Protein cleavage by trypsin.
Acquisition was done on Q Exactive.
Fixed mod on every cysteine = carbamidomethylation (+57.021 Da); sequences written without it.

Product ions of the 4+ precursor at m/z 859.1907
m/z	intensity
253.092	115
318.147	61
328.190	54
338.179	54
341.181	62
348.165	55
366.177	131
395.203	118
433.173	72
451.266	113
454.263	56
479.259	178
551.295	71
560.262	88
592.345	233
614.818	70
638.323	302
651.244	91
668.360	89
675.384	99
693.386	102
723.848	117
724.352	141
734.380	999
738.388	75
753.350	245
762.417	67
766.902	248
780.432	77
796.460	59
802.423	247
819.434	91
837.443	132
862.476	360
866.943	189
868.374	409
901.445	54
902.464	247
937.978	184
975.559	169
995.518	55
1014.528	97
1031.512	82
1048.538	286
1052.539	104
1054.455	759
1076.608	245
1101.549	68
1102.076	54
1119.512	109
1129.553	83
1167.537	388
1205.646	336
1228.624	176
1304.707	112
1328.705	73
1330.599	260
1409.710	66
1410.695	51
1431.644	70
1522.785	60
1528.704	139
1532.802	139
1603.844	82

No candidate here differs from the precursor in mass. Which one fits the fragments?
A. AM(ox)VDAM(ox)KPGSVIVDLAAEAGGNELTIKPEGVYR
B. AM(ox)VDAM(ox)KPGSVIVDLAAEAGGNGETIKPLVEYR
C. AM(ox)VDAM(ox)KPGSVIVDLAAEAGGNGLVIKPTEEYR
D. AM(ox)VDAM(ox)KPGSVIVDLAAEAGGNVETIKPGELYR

D, AM(ox)VDAM(ox)KPGSVIVDLAAEAGGNVETIKPGELYR.

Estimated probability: 0.99
Annotation:
- 734.380: y6
- 862.476: y7
- 1205.646: y10
- 766.902: y14^2
- 902.464: y17^2
- 802.423: y15^2
- 1076.608: y9
- 866.943: y16^2
- 937.978: y18^2
- 975.559: y8
- 724.352: b14^2+i
- 1532.802: y14
- 723.848: b14^2
- 451.266: y3
- 1304.707: y11
- 1119.512: b11
- 651.244: b6
- 560.262: b11^2
- 1603.844: y15
- 738.388: y13^2
- 433.173: b4
- 341.181: internal PGSV
- 318.147: b3
- 454.263: internal PGSVI
- 338.179: y2